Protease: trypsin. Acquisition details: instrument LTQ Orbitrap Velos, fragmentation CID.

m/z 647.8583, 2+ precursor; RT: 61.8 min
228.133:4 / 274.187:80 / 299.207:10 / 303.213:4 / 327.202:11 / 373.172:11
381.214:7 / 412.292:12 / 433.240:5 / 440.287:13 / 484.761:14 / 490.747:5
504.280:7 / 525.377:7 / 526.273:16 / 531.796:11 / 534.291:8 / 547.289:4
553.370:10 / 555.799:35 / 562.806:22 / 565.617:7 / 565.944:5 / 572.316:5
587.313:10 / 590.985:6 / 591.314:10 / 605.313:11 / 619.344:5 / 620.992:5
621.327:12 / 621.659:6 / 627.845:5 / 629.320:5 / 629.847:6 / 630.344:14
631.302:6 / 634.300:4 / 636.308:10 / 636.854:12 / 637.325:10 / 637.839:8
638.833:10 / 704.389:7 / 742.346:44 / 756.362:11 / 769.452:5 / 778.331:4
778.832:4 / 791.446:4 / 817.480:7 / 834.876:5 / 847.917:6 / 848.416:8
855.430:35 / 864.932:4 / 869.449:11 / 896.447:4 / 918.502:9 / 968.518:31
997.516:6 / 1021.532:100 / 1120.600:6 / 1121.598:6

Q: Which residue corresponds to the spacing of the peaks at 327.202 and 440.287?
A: Observed 113.085, residue mass 113.084, matched to leucine or isoleucine (L/I).

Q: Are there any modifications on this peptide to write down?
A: Yes. The peptide carries the following: deamidation on N10.

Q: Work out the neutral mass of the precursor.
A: Applying (m/z − 1.00728) × 2 yields 1293.702 Da.

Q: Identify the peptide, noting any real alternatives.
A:
- GIGVLITDHN[Deamidated]VR [high, 99%]

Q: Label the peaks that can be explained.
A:
1021.53	b10
274.19	y2
742.35	y6
855.43	y7
968.52	y8
562.81	y10 2+
526.27	y4
484.76	y8 2+
440.29	b5
412.29	a5
327.20	b4
553.37	b6
299.21	a4
534.29	y9 2+
525.38	a6
1121.60	b11 isotope
1120.60	b11
769.45	b8
619.34	y11 2+
228.13	b3